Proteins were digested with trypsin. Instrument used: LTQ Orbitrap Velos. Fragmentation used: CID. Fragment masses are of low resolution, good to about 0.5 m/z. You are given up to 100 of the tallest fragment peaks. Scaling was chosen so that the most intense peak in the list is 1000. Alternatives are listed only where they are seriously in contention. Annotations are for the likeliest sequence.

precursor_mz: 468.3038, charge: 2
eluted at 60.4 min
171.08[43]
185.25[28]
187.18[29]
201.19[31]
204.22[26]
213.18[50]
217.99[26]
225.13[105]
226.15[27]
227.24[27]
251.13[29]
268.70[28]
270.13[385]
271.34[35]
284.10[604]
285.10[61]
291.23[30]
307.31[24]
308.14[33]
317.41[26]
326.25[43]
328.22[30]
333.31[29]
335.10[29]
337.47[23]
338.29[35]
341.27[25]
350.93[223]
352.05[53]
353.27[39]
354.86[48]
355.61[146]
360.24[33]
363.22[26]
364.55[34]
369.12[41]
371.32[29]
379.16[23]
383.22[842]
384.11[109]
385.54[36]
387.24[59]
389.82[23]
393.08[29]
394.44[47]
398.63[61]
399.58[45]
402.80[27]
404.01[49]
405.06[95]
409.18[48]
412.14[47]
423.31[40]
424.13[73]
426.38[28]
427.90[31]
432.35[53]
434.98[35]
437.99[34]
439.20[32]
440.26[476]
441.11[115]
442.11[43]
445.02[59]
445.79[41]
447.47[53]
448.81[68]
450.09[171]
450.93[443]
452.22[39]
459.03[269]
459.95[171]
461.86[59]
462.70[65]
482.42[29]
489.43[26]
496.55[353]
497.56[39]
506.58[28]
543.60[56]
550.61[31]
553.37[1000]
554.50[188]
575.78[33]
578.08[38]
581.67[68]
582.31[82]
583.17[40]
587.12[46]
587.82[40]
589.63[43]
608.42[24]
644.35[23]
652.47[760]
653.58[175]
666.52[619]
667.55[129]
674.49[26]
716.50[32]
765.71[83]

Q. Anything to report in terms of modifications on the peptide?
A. None.

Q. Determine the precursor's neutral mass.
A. Evaluating 2 × (m/z − 1.00728) gives 934.593 Da.

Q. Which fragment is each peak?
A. {"y2 +PA": 187.18, "y3 +P": 284.10, "y4 +R": 440.26, "y5 +L": 553.37, "y6 +L": 666.52, "y7 +V": 765.71, "b2 +GL": 171.08, "b3 +V": 270.13, "b5 +LL": 496.55, "b6 +R": 652.47, "b4 or y7++": 383.22, "y4 M+1": 441.11, "b5 M+1": 497.56, "y5 M+1": 554.50, "b6 M+1": 653.58, "y6 M+1": 667.55}

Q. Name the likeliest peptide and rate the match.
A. GLVLLRPPA
Match probability: 0.99

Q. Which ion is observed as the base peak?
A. The peak at m/z 553.37 is the ion y5, which here means the last 5 residues (LRPPA), charge 1+.

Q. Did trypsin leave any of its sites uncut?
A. None were missed.

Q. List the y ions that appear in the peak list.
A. y2, y3, y4, y5, y6 and y7.

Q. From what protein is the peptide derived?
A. Ribonucleases P/MRP protein subunit POP1 (POP1, Q99575), residues 1003 to 1011.